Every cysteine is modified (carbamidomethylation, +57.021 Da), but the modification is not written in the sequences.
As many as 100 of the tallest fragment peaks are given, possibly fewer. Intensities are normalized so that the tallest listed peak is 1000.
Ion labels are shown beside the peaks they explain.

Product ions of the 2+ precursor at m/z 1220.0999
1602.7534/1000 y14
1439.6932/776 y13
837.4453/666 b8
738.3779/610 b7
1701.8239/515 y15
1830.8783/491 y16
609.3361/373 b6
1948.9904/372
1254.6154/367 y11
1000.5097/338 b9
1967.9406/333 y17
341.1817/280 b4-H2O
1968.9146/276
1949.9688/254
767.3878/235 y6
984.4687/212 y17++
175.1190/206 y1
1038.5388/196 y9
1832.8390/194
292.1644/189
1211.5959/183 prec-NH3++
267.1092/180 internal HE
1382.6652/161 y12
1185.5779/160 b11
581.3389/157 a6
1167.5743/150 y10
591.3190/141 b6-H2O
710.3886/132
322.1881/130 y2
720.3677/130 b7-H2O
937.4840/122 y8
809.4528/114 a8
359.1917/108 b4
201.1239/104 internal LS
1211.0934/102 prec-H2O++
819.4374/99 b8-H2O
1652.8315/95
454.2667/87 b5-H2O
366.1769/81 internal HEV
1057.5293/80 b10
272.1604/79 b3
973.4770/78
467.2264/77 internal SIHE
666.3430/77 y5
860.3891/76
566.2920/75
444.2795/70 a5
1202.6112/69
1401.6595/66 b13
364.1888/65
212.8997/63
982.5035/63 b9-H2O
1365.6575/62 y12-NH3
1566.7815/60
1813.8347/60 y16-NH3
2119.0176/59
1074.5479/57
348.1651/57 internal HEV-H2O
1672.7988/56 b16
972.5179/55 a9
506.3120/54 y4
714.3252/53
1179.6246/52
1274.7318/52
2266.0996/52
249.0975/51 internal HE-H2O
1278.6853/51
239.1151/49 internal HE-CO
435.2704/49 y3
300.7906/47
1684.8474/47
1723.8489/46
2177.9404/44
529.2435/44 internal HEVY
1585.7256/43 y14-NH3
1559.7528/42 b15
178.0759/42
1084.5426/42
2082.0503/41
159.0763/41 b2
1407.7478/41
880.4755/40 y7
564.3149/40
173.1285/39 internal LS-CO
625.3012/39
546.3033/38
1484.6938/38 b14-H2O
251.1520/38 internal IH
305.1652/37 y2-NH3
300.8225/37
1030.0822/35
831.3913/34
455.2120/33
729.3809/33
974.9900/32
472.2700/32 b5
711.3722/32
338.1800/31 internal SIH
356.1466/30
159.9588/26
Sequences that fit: {"TGLSIHEVYGQSETGITCAIFR": 0.99}
Mods: only the fixed ones | Monoisotopic mass: 2438.1900 Da | Mass error: -2.0 ppm | Backbone bonds with an ion: 20 of 21 | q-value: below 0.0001 | Protein match: medium-chain acyl-CoA ligase (Acsm1, A0A0G2K125) | Residues: 439-460 | Species: Rattus norvegicus | Observed mass: 2438.185 Da

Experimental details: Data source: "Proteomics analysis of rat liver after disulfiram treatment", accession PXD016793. The material is from Rattus norvegicus. Sample conditions: strain: Sprague-Dawley; material: liver; treatment: none (standard diet alone); dose: 0 mg/kg body weight; medium: standard diet; time: 12 weeks. The proteins were cleaved with trypsin. Tandem mass spectra were obtained on Q Exactive by means of HCD fragmentation.